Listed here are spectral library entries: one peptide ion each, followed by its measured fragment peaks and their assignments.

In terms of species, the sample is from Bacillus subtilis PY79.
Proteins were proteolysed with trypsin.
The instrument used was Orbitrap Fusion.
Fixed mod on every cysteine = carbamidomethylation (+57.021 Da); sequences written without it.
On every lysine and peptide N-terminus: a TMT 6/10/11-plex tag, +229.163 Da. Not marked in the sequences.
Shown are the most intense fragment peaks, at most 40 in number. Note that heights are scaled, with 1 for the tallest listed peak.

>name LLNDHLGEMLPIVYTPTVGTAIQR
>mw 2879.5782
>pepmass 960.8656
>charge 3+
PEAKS
#1 mz=110.07 int=0.13 (imm. H)
#2 mz=175.12 int=0.04 (y1)
#3 mz=183.15 int=0.12 (internal-LP-CO)
#4 mz=211.14 int=0.10 (internal-LP)
#5 mz=230.17 int=0.17 (tag ion)
#6 mz=248.18 int=0.07
#7 mz=259.27 int=0.51
#8 mz=310.21 int=0.04 (internal-PIV)
#9 mz=343.26 int=0.07 (b1)
#10 mz=376.28 int=0.10
#11 mz=458.28 int=0.08
#12 mz=475.35 int=0.05
#13 mz=570.38 int=0.04 (b3)
#14 mz=645.37 int=0.06 (y6)
#15 mz=685.41 int=0.49 (b4)
#16 mz=794.48 int=0.36 (a5)
#17 mz=804.46 int=0.07 (b5-H2O)
#18 mz=822.47 int=0.73 (b5)
#19 mz=935.55 int=0.22 (b6)
#20 mz=942.54 int=0.37 (y9)
#21 mz=992.58 int=0.34 (b7)
#22 mz=999.56 int=0.05
#23 mz=1043.59 int=0.10 (y10)
#24 mz=1093.63 int=0.22 (a8)
#25 mz=1103.61 int=0.08 (b8-H2O)
#26 mz=1121.62 int=1.00 (b8)
#27 mz=1206.65 int=0.19 (y11)
#28 mz=1224.67 int=0.08 (b21-NH3++)
#29 mz=1234.65 int=0.05 (b9-H2O)
#30 mz=1252.66 int=0.36 (b9)
#31 mz=1305.72 int=0.11 (y12)
#32 mz=1313.67 int=0.05
#33 mz=1337.75 int=0.04 (a10)
#34 mz=1341.67 int=0.05
#35 mz=1348.74 int=0.08
#36 mz=1365.74 int=0.11 (b10)
#37 mz=1515.85 int=0.19 (y14)
#38 mz=2093.00 int=0.09
#39 mz=2723.41 int=0.07
#40 mz=2881.56 int=0.07
$$$$
Certainty: near certain

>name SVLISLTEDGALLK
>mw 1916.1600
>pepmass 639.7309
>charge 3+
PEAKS
#1 mz=110.07 int=0.15
#2 mz=120.08 int=0.19
#3 mz=136.08 int=0.15
#4 mz=175.12 int=0.05
#5 mz=178.24 int=0.06
#6 mz=230.17 int=0.38 (tag ion)
#7 mz=248.18 int=0.18
#8 mz=259.27 int=1.00
#9 mz=284.16 int=0.06
#10 mz=317.18 int=0.05
#11 mz=343.26 int=0.06
#12 mz=346.13 int=0.06 (internal-TED)
#13 mz=376.28 int=0.76 (y1)
#14 mz=416.27 int=0.13 (b2)
#15 mz=442.32 int=0.05
#16 mz=489.36 int=0.66 (y2)
#17 mz=529.36 int=0.46 (b3)
#18 mz=560.36 int=0.06
#19 mz=602.45 int=0.30 (y3)
#20 mz=642.44 int=0.48 (b4)
#21 mz=644.40 int=0.06
#22 mz=673.48 int=0.07 (y4)
#23 mz=687.35 int=0.06
#24 mz=711.46 int=0.45 (b5-H2O)
#25 mz=729.47 int=0.43 (b5)
#26 mz=730.50 int=0.13
#27 mz=824.55 int=0.16 (b6-H2O)
#28 mz=842.56 int=0.15 (b6)
#29 mz=845.53 int=0.12 (y6)
#30 mz=925.59 int=0.18 (b7-H2O)
#31 mz=943.60 int=0.18 (b7)
#32 mz=1044.56 int=0.06
#33 mz=1171.73 int=0.09
#34 mz=1226.69 int=0.07 (b10-H2O)
#35 mz=1244.71 int=0.06 (b10)
#36 mz=1278.70 int=0.07
#37 mz=1282.80 int=0.09
#38 mz=1393.87 int=0.07
#39 mz=1397.80 int=0.17
#40 mz=1494.85 int=0.05
$$$$
Certainty: very likely

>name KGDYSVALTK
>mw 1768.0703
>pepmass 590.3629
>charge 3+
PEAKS
#1 mz=150.11 int=0.03
#2 mz=176.16 int=0.03
#3 mz=230.17 int=0.18 (tag ion)
#4 mz=248.18 int=0.03
#5 mz=259.27 int=0.76
#6 mz=344.25 int=0.03
#7 mz=376.28 int=0.14 (y1)
#8 mz=477.32 int=0.19 (y2)
#9 mz=496.29 int=0.05 (b5-H2O++)
#10 mz=601.35 int=0.03
#11 mz=602.35 int=0.05
#12 mz=639.38 int=0.03
#13 mz=644.45 int=0.03 (b2)
#14 mz=661.45 int=0.18 (y4)
#15 mz=730.54 int=0.03
#16 mz=759.48 int=0.51 (b3)
#17 mz=760.51 int=0.03 (y5)
#18 mz=847.55 int=0.05 (y6)
#19 mz=894.55 int=0.03 (a4)
#20 mz=922.54 int=0.10 (b4)
#21 mz=951.52 int=0.03
#22 mz=981.58 int=0.20 (a5)
#23 mz=1009.57 int=0.38 (b5)
#24 mz=1010.61 int=0.09 (y7)
#25 mz=1021.61 int=0.03
#26 mz=1080.64 int=0.25 (a6)
#27 mz=1108.64 int=0.26 (b6)
#28 mz=1151.69 int=0.04 (a7)
#29 mz=1179.68 int=0.07 (b7)
#30 mz=1182.65 int=0.03 (y9)
#31 mz=1292.76 int=0.10 (b8)
#32 mz=1393.80 int=0.04 (b9)
#33 mz=1452.82 int=0.04
#34 mz=1453.81 int=0.06
#35 mz=1539.91 int=0.03
#36 mz=1592.92 int=0.03
#37 mz=1593.93 int=0.03
#38 mz=1610.95 int=0.49
#39 mz=1751.06 int=0.05
#40 mz=1769.07 int=1.00 (precursor)
$$$$
Certainty: near certain